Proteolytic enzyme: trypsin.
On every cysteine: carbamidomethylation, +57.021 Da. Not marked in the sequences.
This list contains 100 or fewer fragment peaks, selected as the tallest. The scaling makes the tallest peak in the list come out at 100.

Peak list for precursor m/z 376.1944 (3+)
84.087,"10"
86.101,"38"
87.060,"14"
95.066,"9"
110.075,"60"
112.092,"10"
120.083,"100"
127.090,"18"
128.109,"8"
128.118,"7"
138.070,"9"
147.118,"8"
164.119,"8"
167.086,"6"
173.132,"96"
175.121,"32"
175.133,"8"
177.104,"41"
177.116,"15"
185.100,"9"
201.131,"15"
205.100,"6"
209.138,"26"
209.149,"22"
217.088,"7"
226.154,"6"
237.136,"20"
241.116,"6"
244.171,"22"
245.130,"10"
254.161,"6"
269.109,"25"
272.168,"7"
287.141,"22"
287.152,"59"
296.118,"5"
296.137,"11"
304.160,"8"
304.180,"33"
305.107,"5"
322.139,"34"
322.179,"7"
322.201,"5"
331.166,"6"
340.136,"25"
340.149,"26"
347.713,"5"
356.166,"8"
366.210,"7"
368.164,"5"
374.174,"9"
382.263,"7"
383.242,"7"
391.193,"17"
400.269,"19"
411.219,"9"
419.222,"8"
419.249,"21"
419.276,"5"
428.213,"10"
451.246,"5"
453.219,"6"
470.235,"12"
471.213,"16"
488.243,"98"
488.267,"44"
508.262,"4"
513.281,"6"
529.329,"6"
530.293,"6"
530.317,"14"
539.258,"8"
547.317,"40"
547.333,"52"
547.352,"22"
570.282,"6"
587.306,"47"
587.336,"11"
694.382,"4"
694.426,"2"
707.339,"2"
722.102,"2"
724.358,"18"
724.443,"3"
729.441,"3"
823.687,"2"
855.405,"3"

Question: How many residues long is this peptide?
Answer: It contains 10 residues.

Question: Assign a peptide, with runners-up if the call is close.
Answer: SIAMHVPSER [very strong]

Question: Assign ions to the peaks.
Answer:
173.132	a2
175.121	y1
304.160	y2
374.174	y3-NH3
391.193	y3
428.213	y7(2+)
470.235	y4-H2O
471.213	y4-NH3
488.243	y4
570.282	y5-NH3
587.306	y5
707.339	y6-NH3
724.358	y6
855.405	y7